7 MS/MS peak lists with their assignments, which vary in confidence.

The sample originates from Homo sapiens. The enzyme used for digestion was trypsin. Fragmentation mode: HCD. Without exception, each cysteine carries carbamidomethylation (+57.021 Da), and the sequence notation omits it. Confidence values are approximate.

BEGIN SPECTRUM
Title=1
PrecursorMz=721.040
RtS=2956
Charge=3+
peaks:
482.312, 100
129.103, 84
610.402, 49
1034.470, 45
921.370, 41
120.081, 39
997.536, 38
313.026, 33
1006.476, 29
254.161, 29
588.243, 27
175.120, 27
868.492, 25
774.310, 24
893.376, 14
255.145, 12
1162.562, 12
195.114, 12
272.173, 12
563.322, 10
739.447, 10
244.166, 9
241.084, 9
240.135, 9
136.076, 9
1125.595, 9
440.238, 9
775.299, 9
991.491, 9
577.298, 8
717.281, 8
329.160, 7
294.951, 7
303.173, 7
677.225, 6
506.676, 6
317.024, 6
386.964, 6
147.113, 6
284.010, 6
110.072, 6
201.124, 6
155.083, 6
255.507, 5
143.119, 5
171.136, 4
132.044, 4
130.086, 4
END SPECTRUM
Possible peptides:
#1 [Acetyl]-FREDEGFIKEEEKPLPR - 99%
What each peak is:
- imm. F, 120.08
- y1+, 175.12
- y2-H2O+, 254.16
- y2-NH3+, 255.15
- y2+, 272.17
- b2-NH3+, 329.16
- y4+, 482.31
- y9++, 563.32
- y5+, 610.40
- y6+, 739.45
- y7+, 868.49
- y8+, 997.54

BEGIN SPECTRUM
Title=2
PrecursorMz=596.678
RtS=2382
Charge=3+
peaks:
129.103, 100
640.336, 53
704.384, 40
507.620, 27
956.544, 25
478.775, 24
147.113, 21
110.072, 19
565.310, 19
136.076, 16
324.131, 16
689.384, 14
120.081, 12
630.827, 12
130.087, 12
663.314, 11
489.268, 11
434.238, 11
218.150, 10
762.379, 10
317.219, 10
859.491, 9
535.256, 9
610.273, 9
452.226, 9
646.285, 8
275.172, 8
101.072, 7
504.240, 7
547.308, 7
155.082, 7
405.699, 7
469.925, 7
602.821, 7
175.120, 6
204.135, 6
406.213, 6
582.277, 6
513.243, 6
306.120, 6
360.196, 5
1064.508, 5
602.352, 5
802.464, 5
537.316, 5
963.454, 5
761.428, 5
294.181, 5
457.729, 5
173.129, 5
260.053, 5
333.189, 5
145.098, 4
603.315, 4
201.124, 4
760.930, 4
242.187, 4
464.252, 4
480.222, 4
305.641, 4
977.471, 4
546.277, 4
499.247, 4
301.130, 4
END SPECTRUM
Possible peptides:
#1 [Acetyl]-PKIKGEHPGLSIGDVAK - 90%
What each peak is:
- imm. H, 110.07
- y1-H2O+, 129.10
- y1-NH3+, 130.09
- y1+, 147.11
- internal-PG, 155.08
- y2-NH3+, 201.12
- y2+, 218.15
- internal-KI, 242.19
- b5-NH3++, 275.17
- internal-GEH-H2O, 306.12
- y3+, 317.22
- internal-GEH, 324.13
- internal-KGEH, 452.23
- y14+++, 469.93
- y10++, 478.78
- y5+, 489.27
- y15+++, 507.62
- y11++, 547.31
- y6+, 602.35
- y12-H2O++, 602.82
- y12-NH3++, 603.32
- y13++, 640.34
- y7+, 689.38
- y14++, 704.38
- y15++, 760.93
- y15++ iso1, 761.43
- y8+, 802.46
- y9+, 859.49
- y10+, 956.54
Probably co-isolated: ATHYHLSSQVQEMAGK, 3+, precursor 596.29. Ions: y2+ 204.14, y4+ 406.21, y5+ 535.26, b5+ 610.27, y6+ 663.31, y7+ 762.38, y9+ 977.47, y10+ 1064.51

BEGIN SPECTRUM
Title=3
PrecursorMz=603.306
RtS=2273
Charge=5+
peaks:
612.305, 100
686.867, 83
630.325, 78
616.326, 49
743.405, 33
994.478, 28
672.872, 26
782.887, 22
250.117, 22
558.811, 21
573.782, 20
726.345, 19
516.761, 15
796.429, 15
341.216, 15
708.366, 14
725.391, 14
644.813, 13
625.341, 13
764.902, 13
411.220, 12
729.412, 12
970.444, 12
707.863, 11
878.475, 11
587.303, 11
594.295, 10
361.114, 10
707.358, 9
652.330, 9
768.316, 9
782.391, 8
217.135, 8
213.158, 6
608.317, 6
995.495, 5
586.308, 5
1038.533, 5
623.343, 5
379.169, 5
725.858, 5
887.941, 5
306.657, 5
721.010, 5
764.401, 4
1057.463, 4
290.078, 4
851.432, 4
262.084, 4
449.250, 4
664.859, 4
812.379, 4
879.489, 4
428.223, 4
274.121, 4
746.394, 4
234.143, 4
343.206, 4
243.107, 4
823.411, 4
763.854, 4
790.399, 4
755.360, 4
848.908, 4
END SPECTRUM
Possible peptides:
#1 FRVDRKDDGGIIICEAQNQALPSGHSK isolated at M+1 - 40%
#2 FRVDRKDDGGIIICEAQ[Deamidated]NQALPSGHSK - 35%
#3 FRVDRKDDGGIIICEAQNQ[Deamidated]ALPSGHSK - 5%
#4 FRVDRKDDGGIIICEAQN[Deamidated]QALPSGHSK - 5%
What each peak is for the first candidate:
- y2+, 234.14
- internal-QN, 243.11
- internal-CE-CO, 262.08
- internal-IC, 274.12
- internal-CE, 290.08
- y6++, 306.66
- internal-GGII, 341.22
- internal-CEA, 361.11
- internal-PSGH, 379.17
- y4+, 428.22
- b8++, 516.76
- b10++, 573.78
- y6-H2O+, 594.30
- y6+, 612.31
- b11++, 630.33
- b12++, 686.87
- y7-NH3+, 708.37
- y7+, 725.39
- b13++, 743.41
- y14++, 763.85
- y8+, 796.43
- b14++, 823.41
- b15++, 887.94
- y10+, 1038.53

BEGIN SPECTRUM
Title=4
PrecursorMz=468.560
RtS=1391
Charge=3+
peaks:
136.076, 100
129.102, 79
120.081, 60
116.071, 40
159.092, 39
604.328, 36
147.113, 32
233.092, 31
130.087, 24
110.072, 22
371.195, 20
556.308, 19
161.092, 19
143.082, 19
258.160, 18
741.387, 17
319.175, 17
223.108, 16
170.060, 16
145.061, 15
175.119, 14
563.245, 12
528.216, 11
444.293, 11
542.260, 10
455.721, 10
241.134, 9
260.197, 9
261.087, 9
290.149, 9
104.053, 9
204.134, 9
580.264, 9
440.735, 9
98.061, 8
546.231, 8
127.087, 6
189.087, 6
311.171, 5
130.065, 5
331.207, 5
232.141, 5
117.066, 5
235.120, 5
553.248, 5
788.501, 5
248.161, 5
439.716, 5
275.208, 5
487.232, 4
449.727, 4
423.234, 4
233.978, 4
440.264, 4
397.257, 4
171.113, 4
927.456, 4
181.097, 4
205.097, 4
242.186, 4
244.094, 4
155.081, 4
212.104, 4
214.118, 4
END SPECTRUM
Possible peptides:
#1 YNPTWHCIVGR isolated at M+1 - 85%
#2 another sequence or form - 15%
What each peak is:
- imm. H, 110.07
- imm. Y, 136.08
- imm. W, 159.09
- y1+, 175.12
- y2+, 232.14
- b2-NH3+, 261.09
- y3+, 331.21
- y6++, 371.20
- y4+, 444.29
- y7-NH3++, 455.72
- b8-NH3++, 528.22
- y5+, 604.33
- y6+, 741.39
- y7+, 927.46

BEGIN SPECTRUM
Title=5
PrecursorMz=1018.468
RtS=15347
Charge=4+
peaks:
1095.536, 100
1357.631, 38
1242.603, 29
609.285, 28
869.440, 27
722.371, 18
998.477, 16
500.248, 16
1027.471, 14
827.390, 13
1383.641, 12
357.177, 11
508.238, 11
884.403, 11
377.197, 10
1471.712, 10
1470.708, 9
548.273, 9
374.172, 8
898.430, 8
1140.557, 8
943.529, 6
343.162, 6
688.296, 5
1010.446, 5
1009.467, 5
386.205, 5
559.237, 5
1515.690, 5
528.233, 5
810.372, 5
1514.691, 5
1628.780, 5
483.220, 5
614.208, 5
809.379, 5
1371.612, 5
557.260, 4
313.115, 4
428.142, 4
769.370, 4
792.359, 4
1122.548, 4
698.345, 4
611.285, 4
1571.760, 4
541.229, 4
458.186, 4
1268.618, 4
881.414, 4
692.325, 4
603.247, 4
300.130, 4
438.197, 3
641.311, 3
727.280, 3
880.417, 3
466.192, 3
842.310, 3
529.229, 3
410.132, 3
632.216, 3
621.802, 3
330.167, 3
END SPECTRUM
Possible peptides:
#1 SLGQNPTEAELQDMINEVDADGN[Deamidated]GTIDFPEFLTMMAR - 50%
#2 SLGQNPTEAELQDMINEVDADGNGTIDFPEFLTMMAR isolated at M+1 - 35%
#3 SLGQNPTEAELQDMIN[Deamidated]EVDADGNGTIDFPEFLTMMAR - 10%
What each peak is for the first candidate:
- internal-GQN, 300.13
- internal-TID, 330.17
- internal-NEV, 343.16
- internal-LQD, 357.18
- internal-FPE, 374.17
- y3+, 377.20
- b4+, 386.21
- internal-NEVD, 458.19
- b5-NH3+, 483.22
- b5+, 500.25
- y4+, 508.24
- internal-PTEAE, 528.23
- y9++, 548.27
- y5+, 609.29
- y10++, 621.80
- internal-PTEAEL, 641.31
- b7+, 698.35
- y6+, 722.37
- b8-H2O+, 809.38
- b8-NH3+, 810.37
- b8+, 827.39
- y7+, 869.44
- b9-H2O+, 880.42
- b9-H2O+ iso1, 881.41
- b9+, 898.43
- y8+, 998.48
- b10-H2O+, 1009.47
- b10-NH3+, 1010.45
- b10+, 1027.47
- y9+, 1095.54
- b11-H2O+, 1122.55
- b11+, 1140.56
- y10+, 1242.60
- b12+, 1268.62
- y11+, 1357.63
- b13+, 1383.64
- y12+, 1470.71
- y12+ iso1, 1471.71
- b14+, 1514.69
- b14+ iso1, 1515.69
- y13+, 1571.76
- y14+, 1628.78

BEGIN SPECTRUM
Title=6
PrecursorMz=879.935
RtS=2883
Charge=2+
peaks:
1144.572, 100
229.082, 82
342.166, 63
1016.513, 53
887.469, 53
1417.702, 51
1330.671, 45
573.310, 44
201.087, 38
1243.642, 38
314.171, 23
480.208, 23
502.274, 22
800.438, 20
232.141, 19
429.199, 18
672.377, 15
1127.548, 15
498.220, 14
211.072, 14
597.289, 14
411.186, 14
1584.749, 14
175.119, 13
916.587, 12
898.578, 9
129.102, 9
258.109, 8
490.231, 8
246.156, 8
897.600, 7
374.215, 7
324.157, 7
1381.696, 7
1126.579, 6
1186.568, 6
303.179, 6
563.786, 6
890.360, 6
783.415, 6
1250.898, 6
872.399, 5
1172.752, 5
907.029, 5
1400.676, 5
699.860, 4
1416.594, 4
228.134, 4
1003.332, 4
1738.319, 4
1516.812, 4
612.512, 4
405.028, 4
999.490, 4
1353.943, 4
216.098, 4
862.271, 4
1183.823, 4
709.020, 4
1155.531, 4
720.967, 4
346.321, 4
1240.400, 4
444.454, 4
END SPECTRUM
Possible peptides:
#1 [Acetyl]-DALSSVQESQVAQQAR - 99%
What each peak is:
- y1+, 175.12
- a2+, 201.09
- b2-H2O+, 211.07
- internal-SQ, 216.10
- internal-VQ, 228.13
- b2+, 229.08
- y2+, 246.16
- internal-QE, 258.11
- a3+, 314.17
- b3-H2O+, 324.16
- b3+, 342.17
- y3+, 374.22
- b4-H2O+, 411.19
- b4+, 429.20
- b5-H2O+, 498.22
- y4+, 502.27
- y10-H2O++, 563.79
- y5+, 573.31
- b6-H2O+, 597.29
- y6+, 672.38
- y7-NH3+, 783.42
- y7+, 800.44
- b8+, 872.40
- y8+, 887.47
- y9-NH3+, 999.49
- y9+, 1016.51
- y10-NH3+, 1127.55
- y10+, 1144.57
- b11+, 1186.57
- y11+, 1243.64
- y12+, 1330.67
- y13-NH3+, 1400.68
- y13+, 1417.70
- b15+, 1584.75

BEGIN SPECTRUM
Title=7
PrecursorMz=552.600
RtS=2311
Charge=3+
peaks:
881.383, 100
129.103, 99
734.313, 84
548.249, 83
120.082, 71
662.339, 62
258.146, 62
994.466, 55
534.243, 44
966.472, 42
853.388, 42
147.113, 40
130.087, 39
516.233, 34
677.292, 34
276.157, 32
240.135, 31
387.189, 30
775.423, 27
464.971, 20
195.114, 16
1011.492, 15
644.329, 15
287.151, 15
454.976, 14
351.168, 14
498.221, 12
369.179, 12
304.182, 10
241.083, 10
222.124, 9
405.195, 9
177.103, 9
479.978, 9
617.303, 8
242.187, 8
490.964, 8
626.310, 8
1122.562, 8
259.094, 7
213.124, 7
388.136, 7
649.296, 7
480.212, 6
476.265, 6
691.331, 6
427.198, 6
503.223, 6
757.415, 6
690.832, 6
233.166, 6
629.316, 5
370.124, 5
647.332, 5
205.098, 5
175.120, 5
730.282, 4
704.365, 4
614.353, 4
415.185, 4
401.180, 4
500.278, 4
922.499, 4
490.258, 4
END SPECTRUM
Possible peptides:
#1 FREDEGFIKEEEK - 90%
What each peak is:
- imm. F, 120.08
- y1-H2O+, 129.10
- y1-NH3+, 130.09
- y1+, 147.11
- internal-GF-CO, 177.10
- internal-GF, 205.10
- internal-EE-H2O, 241.08
- internal-IK, 242.19
- y2-H2O+, 258.15
- internal-EE, 259.09
- y2+, 276.16
- b2-NH3+, 287.15
- b2+, 304.18
- internal-EEE-H2O, 370.12
- y3-H2O+, 387.19
- internal-EEE, 388.14
- internal-RED, 401.18
- y8++, 490.26
- y4-H2O+, 516.23
- y4+, 534.24
- b4+, 548.25
- b10-H2O++, 617.30
- b10++, 626.31
- y5-H2O+, 644.33
- a5+, 649.30
- y5+, 662.34
- b5+, 677.29
- b11++, 690.83
- b11++ iso1, 691.33
- b6+, 734.31
- y6-H2O+, 757.42
- y6+, 775.42
- a7+, 853.39
- b7+, 881.38
- y7+, 922.50
- a8+, 966.47
- b8+, 994.47
- b9+, 1122.56